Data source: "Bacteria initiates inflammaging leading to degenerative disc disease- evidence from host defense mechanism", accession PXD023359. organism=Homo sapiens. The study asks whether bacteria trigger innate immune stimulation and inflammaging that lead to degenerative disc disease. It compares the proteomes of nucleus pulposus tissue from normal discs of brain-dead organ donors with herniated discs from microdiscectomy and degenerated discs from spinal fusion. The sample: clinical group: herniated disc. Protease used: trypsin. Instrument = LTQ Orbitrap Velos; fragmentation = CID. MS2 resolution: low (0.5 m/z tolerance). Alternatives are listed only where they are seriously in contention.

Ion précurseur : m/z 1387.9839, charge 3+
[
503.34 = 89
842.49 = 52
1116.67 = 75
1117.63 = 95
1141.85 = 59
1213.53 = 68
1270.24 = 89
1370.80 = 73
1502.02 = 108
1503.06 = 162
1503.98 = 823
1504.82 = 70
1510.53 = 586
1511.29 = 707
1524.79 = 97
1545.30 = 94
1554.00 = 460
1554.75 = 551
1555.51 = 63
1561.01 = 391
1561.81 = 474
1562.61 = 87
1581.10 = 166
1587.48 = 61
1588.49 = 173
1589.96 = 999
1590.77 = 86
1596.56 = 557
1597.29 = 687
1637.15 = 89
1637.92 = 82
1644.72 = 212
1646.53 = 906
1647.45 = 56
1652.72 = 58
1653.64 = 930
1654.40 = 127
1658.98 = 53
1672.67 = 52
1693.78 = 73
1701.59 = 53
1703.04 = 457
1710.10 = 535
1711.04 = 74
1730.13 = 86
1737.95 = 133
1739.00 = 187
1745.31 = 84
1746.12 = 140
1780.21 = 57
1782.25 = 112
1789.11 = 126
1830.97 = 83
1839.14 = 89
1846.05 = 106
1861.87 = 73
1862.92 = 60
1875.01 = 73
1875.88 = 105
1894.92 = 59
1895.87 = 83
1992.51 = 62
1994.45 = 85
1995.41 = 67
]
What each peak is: nothing assigned
Call: no reliable match